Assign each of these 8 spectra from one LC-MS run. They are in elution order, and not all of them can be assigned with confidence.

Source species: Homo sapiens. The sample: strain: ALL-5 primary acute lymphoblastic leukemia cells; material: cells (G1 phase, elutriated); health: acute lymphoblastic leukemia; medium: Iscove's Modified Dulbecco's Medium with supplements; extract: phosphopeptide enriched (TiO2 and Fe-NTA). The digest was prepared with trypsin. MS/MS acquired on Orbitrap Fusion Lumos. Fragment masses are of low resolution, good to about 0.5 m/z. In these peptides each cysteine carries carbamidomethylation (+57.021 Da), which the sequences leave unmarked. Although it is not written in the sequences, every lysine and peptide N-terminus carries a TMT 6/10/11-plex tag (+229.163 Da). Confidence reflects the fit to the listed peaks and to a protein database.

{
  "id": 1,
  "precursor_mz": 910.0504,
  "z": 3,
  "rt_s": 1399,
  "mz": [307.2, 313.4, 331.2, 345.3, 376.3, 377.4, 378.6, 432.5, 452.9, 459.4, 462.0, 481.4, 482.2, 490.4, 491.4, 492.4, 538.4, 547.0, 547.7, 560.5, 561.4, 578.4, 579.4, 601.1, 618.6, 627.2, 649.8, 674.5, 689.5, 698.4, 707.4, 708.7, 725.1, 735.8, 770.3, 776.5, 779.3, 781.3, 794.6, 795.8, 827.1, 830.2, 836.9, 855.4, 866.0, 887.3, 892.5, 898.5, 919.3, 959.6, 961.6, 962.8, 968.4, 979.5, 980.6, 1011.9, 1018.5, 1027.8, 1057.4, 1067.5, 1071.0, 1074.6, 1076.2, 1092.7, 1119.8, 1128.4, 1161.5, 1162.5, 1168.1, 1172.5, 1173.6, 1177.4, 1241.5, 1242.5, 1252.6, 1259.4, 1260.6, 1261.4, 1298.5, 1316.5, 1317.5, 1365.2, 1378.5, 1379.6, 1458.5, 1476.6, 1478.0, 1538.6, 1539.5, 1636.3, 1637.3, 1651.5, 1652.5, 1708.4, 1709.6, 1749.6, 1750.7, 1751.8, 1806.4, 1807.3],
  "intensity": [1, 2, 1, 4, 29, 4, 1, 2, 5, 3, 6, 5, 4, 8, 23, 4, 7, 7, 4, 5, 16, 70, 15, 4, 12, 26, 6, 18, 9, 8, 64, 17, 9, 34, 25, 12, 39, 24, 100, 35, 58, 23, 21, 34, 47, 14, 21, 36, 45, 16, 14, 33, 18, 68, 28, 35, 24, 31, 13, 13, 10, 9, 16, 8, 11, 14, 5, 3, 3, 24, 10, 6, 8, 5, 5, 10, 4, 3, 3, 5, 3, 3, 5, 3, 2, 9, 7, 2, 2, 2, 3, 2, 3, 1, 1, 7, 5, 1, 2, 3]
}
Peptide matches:
#1 DSELS[+79.9663]DTDSGCCLGQSESDK (probable, 95%)
Interpreted peaks:
b1 345.3
y1 376.3
y1 M+1 377.4
y6++ 462.0
y7++ 490.4
y2 491.4
y2 M+1 492.4
y8++ 547.0
y3-H2O 560.5
b3 561.4
y3 578.4
y3 M+1 579.4
y9++ 627.2
b10-H2O++ 649.8
b4 674.5
y4 707.4
y11++ 735.8
y5-H2O 776.5
y12++ 779.3
y5 794.6
y13++ 836.9
y14++ 887.3
b15-H3PO4++ 919.3
b7-H3PO4 959.6
y7-H2O 961.6
b16-H3PO4++ 962.8
b15++ 968.4
y7 979.5
y7 M+1 980.6
b16++ 1011.9
y16++ 1027.8
b7 1057.4
y8-H2O or b8-H3PO4 1074.6
b17++ 1076.2
y8 1092.7
b18++ 1119.8
b19-H3PO4++ 1128.4
b9-H3PO4 1161.5
b9-H3PO4 M+1 1162.5
b19-H2O++ 1168.1
b8 1172.5
b8 M+1 1173.6
b9-H2O 1241.5
b9-H2O M+1 1242.5
y9 1252.6
b9 1259.4
b9 M+1 1260.6
b10-H2O 1298.5
b10 1316.5
b10 M+1 1317.5
b11-H3PO4 1378.5
b11-H3PO4 M+1 1379.6
b11 1476.6
b12-H3PO4 1538.6
b12-H3PO4 M+1 1539.5
b13 1749.6
b13 M+1 1750.7

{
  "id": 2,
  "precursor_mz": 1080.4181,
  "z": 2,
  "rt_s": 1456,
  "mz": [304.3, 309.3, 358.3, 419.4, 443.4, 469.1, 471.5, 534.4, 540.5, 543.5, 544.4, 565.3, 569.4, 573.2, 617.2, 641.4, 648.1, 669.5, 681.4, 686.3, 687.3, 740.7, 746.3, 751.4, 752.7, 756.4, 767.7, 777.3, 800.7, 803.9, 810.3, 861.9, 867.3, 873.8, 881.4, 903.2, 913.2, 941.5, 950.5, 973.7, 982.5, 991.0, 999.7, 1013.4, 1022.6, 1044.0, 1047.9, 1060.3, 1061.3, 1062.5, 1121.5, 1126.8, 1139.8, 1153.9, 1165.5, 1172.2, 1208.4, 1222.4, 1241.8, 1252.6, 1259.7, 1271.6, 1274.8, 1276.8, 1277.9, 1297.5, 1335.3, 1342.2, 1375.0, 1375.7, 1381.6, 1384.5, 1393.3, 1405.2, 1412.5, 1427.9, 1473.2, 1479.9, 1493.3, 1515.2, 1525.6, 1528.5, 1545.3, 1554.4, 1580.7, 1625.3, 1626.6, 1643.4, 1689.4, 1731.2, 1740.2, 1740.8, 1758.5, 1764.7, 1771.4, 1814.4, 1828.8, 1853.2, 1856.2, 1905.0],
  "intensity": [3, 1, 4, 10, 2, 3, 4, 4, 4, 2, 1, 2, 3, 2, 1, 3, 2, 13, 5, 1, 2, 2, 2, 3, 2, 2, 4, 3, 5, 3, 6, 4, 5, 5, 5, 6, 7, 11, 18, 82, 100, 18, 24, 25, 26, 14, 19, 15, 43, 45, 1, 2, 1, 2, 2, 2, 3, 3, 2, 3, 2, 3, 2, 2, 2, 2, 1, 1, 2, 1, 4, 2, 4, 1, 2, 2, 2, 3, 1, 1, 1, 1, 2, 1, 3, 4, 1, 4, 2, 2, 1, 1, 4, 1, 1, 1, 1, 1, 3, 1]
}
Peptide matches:
#1 QLSESES[+79.9663]S[+79.9663]LEM[+15.9949]DDER (unlikely, 30%)
#2 QLSES[+79.9663]ESS[+79.9663]LEM[+15.9949]DDER (unlikely, 20%)
#3 QLSES[+79.9663]ES[+79.9663]SLEM[+15.9949]DDER (unlikely, 15%)
#4 QLS[+79.9663]ESESS[+79.9663]LEM[+15.9949]DDER (unlikely, 10%)
Same sequence; the site is what is uncertain.
Interpreted peaks (first sequence):
y2 304.3
b1 358.3
y3 419.4
a2 443.4
b2 471.5
y4 534.4
b3-H2O 540.5
b4-H2O 669.5
y5 681.4
a5 746.3
y12-H3PO4++ 752.7
y6 810.3
b9-H3PO4 1252.6
b10-H3PO4 1381.6
b10 1479.9

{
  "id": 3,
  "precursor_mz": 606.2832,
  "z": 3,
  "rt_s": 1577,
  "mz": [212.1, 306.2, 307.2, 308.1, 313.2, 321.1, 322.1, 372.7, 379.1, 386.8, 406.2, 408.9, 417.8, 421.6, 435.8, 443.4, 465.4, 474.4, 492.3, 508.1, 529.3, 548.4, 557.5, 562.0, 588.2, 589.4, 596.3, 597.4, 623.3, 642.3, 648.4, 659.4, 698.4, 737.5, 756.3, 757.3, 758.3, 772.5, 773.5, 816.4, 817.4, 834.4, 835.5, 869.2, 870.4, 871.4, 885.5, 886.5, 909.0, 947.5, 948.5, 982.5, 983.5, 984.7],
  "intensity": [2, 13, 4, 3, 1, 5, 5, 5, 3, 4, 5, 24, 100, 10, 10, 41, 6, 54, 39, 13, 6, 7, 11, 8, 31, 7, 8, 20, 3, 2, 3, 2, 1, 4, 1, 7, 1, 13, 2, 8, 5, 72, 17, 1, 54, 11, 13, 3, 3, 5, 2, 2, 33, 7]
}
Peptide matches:
#1 S[+79.9663]ESSGILPNTTDMR (possible, 60%)
#2 SES[+79.9663]SGILPNTTDMR (unlikely, 25%)
#3 SESS[+79.9663]GILPNTTDMR (unlikely, 10%)
Same sequence; the site is what is uncertain.
Interpreted peaks (first sequence):
y2 306.2
y7-H2O++ 408.9
y7++ 417.8
b6++ 435.8
b7-H3PO4++ 443.4
y8-H2O++ 465.4
y8++ 474.4
b7++ 492.3
b3-NH3 596.3
y5 623.3
b10++ 648.4
b5-H3PO4 659.4
b5 757.3
b5 M+1 758.3
b6-H3PO4 772.5
b6-H3PO4 M+1 773.5
y7-H2O 816.4
y7-H2O M+1 817.4
y7 834.4
y7 M+1 835.5
b6 870.4
b6 M+1 871.4
b7-H3PO4 885.5
b7-H3PO4 M+1 886.5
y8 947.5
y8 M+1 948.5
b7 983.5
b7 M+1 984.7

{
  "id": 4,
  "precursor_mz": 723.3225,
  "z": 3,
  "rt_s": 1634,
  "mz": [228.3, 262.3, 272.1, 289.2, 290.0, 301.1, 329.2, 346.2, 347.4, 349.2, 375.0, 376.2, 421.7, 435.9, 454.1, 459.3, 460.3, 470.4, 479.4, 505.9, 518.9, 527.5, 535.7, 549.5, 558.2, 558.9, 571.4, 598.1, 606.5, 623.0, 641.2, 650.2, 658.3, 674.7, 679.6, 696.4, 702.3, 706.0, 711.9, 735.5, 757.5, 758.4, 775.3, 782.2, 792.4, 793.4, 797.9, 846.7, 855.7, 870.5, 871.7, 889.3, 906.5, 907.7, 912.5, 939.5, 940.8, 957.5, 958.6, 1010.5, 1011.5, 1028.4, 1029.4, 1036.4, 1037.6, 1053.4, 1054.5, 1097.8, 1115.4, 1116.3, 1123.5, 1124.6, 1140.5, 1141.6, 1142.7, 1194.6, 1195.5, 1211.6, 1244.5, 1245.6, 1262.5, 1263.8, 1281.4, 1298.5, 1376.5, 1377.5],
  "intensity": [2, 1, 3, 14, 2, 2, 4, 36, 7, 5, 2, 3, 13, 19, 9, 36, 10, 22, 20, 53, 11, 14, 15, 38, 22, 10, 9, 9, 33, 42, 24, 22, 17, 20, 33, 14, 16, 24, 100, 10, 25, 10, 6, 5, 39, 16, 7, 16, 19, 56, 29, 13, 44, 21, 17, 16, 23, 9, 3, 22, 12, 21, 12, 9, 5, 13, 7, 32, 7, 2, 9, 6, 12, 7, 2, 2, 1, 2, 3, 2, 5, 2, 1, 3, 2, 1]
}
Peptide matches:
#1 SSS[+79.9663]DALSASFNGEM[+15.9949]LGNR (possible, 45%)
#2 SS[+79.9663]SDALSASFNGEM[+15.9949]LGNR (possible, 40%)
#3 S[+79.9663]SSDALSASFNGEM[+15.9949]LGNR (unlikely, 10%)
Same sequence; the site is what is uncertain.
Interpreted peaks (first sequence):
y2-NH3 272.1
y2 289.2
y3-NH3 329.2
y3 346.2
a2 376.2
b6++ 435.9
y4 459.3
y4 M+1 460.3
b7++ 479.4
y9++ 527.5
b9-H2O++ 549.5
b9++ 558.2
y11++ 606.5
b10-H2O++ 623.0
y12++ 650.2
a4 658.3
y6 735.5
b5 757.5
b5 M+1 758.4
y7-NH3 775.3
b13++ 782.2
y7 792.4
y7 M+1 793.4
b14++ 855.7
b6 870.5
y8 906.5
b7-H2O 939.5
b16++ 940.8
b7 957.5
b7 M+1 958.6
b8-H2O 1010.5
b8-H2O M+1 1011.5
b8 1028.4
b8 M+1 1029.4
y9 1053.4
y9 M+1 1054.5
b9 1115.4
b9 M+1 1116.3
y10-NH3 1123.5
y10-NH3 M+1 1124.6
y10 1140.5
y10 M+1 1141.6
y11 1211.6
b10-H2O 1244.5
b10-H2O M+1 1245.6
b10 1262.5
y12 1298.5
b11 1376.5
b11 M+1 1377.5

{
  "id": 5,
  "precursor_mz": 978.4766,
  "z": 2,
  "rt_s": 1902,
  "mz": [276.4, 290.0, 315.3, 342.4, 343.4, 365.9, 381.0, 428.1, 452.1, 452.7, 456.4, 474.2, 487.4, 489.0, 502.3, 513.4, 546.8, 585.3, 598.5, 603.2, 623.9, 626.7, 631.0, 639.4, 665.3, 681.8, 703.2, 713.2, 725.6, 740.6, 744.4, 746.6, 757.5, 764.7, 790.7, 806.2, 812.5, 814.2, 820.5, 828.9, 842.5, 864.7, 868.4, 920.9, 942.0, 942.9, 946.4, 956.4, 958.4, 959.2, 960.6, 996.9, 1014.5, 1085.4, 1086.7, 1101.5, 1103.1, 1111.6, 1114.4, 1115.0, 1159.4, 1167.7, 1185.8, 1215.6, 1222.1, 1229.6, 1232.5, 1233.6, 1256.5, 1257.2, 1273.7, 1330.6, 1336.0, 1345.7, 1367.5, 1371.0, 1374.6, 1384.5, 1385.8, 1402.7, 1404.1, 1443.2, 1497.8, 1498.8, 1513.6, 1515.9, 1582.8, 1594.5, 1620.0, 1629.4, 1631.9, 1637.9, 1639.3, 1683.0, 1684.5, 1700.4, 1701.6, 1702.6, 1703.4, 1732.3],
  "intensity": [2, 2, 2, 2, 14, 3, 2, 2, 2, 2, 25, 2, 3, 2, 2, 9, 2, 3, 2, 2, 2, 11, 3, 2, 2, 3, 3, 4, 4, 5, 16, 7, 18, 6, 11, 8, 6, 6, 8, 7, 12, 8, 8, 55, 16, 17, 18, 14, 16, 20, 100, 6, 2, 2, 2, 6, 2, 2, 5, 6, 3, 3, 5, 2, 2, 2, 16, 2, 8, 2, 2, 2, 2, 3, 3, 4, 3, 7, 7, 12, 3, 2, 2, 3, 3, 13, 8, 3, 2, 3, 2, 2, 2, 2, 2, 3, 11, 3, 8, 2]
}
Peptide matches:
#1 LIGLMNNEAAQES[+79.9663]TR (probable, 90%)
#2 LIGLMNNEAAQEST[+79.9663]R (unlikely, 5%)
Same sequence; the site is what is uncertain.
Interpreted peaks (first sequence):
a1 315.3
b1 343.4
b2 456.4
y4-H3PO4 474.2
b3 513.4
a4 598.5
b4 626.7
b5-NH3 740.6
y7-H3PO4 744.4
b5 757.5
y7 842.5
y10-H3PO4 1101.5
b9-H2O 1167.7
b9 1185.8
y11-H3PO4 1232.5
y11-H3PO4 M+1 1233.6
y12-H3PO4 1345.7
y13-H3PO4 1402.7
y14-H3PO4 1515.9
b13-H3PO4 1582.8

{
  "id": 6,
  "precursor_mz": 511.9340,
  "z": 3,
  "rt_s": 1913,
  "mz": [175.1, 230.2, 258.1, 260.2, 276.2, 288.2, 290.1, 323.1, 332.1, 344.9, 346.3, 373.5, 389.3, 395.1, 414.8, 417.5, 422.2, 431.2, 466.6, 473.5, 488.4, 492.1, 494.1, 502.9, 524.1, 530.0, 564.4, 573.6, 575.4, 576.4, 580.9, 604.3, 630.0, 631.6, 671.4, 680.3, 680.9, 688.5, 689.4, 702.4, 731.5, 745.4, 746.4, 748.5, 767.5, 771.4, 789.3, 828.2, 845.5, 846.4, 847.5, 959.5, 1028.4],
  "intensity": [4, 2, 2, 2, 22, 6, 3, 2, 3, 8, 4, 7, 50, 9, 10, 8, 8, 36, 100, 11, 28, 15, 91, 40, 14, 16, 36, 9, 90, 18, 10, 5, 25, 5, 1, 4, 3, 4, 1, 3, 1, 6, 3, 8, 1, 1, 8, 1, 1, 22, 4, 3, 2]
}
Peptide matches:
#1 AS[+79.9663]SFSGISVLTR (possible, 55%)
#2 ASS[+79.9663]FSGISVLTR (possible, 40%)
Same sequence; the site is what is uncertain.
Interpreted peaks (first sequence):
y1 175.1
y2 276.2
y5++ 288.2
y6++ 344.9
y7++ 373.5
y3 389.3
b6-H2O++ 414.8
b7-H3PO4++ 431.2
y4 488.4
b8++ or b9-H3PO4++ 524.1
b9-H2O++ 564.4
b9++ 573.6
y5 575.4
y5 M+1 576.4
b10-H3PO4++ 580.9
b4-H3PO4 604.3
b10++ 630.0
b11-H3PO4++ 631.6
y6 688.5
y6 M+1 689.4
b4 702.4
y7 745.4
y7 M+1 746.4
b6-H3PO4 748.5
b5 789.3
b6 846.4
b6 M+1 847.5
b7 959.5

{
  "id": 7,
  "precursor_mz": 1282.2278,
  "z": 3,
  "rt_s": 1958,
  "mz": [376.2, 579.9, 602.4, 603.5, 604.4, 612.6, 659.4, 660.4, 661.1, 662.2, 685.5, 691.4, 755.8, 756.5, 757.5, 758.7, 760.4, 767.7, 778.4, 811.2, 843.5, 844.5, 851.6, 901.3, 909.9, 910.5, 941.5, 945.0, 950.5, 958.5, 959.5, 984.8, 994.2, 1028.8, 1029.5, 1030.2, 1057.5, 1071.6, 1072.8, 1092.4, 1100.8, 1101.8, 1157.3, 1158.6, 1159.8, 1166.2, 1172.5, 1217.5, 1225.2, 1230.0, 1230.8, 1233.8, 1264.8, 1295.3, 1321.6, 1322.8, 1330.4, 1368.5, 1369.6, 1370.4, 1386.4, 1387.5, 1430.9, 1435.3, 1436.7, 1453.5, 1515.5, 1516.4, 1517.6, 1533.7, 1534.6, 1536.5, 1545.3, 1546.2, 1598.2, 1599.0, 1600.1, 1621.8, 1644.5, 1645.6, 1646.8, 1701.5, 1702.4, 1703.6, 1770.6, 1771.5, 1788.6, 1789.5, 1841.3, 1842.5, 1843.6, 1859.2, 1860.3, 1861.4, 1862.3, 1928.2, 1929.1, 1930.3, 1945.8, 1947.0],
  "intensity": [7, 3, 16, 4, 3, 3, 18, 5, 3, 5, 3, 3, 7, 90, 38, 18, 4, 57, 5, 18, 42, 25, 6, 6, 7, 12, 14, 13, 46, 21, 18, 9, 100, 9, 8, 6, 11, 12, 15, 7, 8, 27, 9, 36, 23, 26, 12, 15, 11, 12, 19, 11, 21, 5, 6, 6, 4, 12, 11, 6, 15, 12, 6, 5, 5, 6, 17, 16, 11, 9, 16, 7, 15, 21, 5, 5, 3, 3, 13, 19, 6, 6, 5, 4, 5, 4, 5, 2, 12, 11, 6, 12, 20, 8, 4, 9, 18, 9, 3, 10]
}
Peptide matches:
#1 ALS[+79.9663]EEM[+15.9949]ADTLEEGSAS[+79.9663]PTSPDYSLDSPGPEK (likely, 80%)
#2 ALS[+79.9663]EEM[+15.9949]ADTLEEGSASPTS[+79.9663]PDYSLDSPGPEK (unlikely, 10%)
#3 ALS[+79.9663]EEM[+15.9949]ADTLEEGS[+79.9663]ASPTSPDYSLDSPGPEK (unlikely, 5%)
Same sequence; the site is what is uncertain.
Interpreted peaks (first sequence):
y1 376.2
y9++ 579.9
y3 602.4
y3 M+1 603.5
y4 659.4
y4 M+1 660.4
y5 756.5
y5 M+1 757.5
y12++ 767.7
y13++ 811.2
y6 843.5
y6 M+1 844.5
y15++ 909.9
y7-NH3 941.5
y7 958.5
y17++ 1028.8
b7 1057.5
y8 1071.6
y18++ 1072.8
y9 1158.6
y9 M+1 1159.8
b8 1172.5
y21++ 1230.0
b22-H3PO4++ 1295.3
y10 1321.6
b24-H2O++ 1435.3
y11 1436.7
b11 1515.5
b11 M+1 1516.4
y12 1533.7
b26++ 1545.3
b29-H3PO4++ 1621.8

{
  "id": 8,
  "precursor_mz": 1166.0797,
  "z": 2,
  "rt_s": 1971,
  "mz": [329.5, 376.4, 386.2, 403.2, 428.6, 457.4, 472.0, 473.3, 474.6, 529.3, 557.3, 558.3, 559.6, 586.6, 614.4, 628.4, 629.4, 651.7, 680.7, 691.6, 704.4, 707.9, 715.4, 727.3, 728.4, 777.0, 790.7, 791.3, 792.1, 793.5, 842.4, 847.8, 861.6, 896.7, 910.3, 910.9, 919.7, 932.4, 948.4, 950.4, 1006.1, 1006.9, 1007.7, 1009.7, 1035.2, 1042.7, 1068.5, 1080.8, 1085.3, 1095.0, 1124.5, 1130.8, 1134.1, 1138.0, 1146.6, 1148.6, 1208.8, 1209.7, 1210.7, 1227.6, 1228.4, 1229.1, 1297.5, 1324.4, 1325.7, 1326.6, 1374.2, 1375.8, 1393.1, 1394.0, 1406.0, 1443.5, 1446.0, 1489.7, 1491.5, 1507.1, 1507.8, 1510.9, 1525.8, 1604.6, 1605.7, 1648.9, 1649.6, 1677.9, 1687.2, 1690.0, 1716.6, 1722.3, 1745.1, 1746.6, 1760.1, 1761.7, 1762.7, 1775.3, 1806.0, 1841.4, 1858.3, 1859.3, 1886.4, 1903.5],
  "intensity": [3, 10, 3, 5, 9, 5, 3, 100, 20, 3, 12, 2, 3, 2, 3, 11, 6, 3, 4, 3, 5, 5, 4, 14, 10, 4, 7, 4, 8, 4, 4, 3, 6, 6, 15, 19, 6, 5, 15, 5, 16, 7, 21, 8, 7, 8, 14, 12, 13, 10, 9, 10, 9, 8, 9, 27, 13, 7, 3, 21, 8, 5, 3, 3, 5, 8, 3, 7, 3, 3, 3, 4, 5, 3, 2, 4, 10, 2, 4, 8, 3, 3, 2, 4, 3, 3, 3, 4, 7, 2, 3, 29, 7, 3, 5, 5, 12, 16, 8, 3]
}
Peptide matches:
#1 VVEAVNS[+79.9663]DSDSEFGIPK (probable, 95%)
#2 VVEAVNSDS[+79.9663]DSEFGIPK (unlikely, 5%)
Same sequence; the site is what is uncertain.
Interpreted peaks (first sequence):
y1 376.4
y2 473.3
a3 529.3
b3 557.3
b3 M+1 558.3
y3 586.6
b4 628.4
b5 727.3
b7-H3PO4 910.3
y9 1208.8
y9 M+1 1209.7
b10-H3PO4 1227.6
a10 1297.5
b10 1325.7
b12-H3PO4 1443.5
y12 1604.6
y15-H3PO4 1806.0